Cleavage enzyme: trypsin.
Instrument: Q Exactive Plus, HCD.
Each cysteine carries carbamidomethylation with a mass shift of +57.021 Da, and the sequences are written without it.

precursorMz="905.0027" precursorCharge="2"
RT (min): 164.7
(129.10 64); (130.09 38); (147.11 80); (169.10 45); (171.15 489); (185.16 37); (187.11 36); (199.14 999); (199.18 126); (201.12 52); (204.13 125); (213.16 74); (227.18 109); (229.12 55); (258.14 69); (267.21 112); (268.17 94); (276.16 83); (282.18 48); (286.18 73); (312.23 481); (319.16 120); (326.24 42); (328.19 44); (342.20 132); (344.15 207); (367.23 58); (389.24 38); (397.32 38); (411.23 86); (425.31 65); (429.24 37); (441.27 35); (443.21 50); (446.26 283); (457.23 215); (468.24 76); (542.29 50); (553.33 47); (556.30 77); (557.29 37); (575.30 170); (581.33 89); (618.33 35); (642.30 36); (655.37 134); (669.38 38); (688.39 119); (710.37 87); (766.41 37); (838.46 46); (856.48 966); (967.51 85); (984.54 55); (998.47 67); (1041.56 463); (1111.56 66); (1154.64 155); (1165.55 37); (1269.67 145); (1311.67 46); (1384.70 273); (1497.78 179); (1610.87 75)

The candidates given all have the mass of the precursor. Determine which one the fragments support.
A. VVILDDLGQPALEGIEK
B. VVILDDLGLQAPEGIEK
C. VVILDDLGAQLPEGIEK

Choice A (VVILDDLGQPALEGIEK). Matched b and y ions stand at 18 for A, 16 for B and 16 for C.

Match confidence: 99%
Marked peaks: 147.11: y1, 276.16: y2, 389.24: y3, 446.26: y4, 575.30: y5, 688.39: y6, 856.48: y8, 984.54: y9, 1041.56: y10, 1154.64: y11, 1269.67: y12, 1384.70: y13, 1497.78: y14, 1610.87: y15, 199.14: b2, 312.23: b3, 425.31: b4, 655.37: b6, 129.10: y1-H2O, 130.09: y1-NH3, 258.14: y2-H2O, 557.29: y5-H2O, 838.46: y8-H2O, 967.51: y9-NH3, 171.15: a2, 397.32: a4, 169.10: PA internal, 185.16: VI-CO internal, 199.18: IL-CO internal, 201.12: LD-CO internal, 213.16: VI internal, 227.18: IL internal, 229.12: LD internal, 282.18: PAL internal, 326.24: VIL internal, 342.20: ILD internal, 344.15: LDD internal, 411.23: PALE internal, 441.27: VILD internal, 457.23: ILDD internal, 468.24: PALEG internal, 581.33: PALEGI internal